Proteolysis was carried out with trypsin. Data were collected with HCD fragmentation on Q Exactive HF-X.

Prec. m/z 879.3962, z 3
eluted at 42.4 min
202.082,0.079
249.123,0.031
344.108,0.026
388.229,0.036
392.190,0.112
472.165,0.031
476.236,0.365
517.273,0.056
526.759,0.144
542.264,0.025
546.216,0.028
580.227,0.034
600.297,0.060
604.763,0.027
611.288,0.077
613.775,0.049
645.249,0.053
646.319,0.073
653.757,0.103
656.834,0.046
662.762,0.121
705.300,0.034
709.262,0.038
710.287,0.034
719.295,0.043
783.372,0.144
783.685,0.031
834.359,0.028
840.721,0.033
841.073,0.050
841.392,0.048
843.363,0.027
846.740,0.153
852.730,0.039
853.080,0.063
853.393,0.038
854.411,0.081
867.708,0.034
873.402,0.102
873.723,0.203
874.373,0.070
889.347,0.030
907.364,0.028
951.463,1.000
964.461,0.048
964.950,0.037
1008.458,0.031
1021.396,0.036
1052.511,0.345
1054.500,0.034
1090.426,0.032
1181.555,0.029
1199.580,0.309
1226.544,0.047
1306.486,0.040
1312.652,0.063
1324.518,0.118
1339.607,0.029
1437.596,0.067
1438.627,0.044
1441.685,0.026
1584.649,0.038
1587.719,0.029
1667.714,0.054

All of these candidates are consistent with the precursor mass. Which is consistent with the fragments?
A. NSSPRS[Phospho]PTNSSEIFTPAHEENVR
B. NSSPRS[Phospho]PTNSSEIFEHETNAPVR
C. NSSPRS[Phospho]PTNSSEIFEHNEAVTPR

The answer is A, NSSPRS[Phospho]PTNSSEIFTPAHEENVR. The counts of b and y ions that match are 27 for A, 18 for B and 18 for C.

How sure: 0.90
Other contenders: NSS[Phospho]PRSPTNSSEIFTPAHEENVR (0.10)
Annotated peaks, taking the likeliest candidate: 202.08 [b2], 249.12 [FT internal], 388.23 [y3], 392.19 [y6++], 476.24 [y8++], 517.27 [y4], 526.76 [y9++], 542.26 [b5], 546.22 [b10-NH3++], 600.30 [y10++], 611.29 [b6-H3PO4], 613.78 [b12-H3PO4++], 646.32 [y5], 653.76 [b12-H2O++], 656.83 [y11++], 662.76 [b12++], 709.26 [b6], 710.29 [b13-H2O++], 719.30 [b13++], 783.37 [y6], 834.36 [b15-H2O++], 843.36 [b15++], 846.74 [parent-H3PO4+++], 854.41 [y7], 873.40 [parent-H2O+++], 873.72 [parent-NH3+++], 889.35 [b8-H2O], 907.36 [b8], 951.46 [y8], 964.46 [y17++], 1021.40 [b9], 1052.51 [y9], 1090.43 [b10-H2O], 1181.56 [y10-H2O], 1199.58 [y10], 1226.54 [b12-H3PO4], 1306.49 [b12-H2O], 1312.65 [y11], 1324.52 [b12], 1339.61 [b13-H3PO4], 1437.60 [b13], 1441.69 [y12], 1584.65 [b14], 1587.72 [b15-H3PO4], 1667.71 [b15-H2O]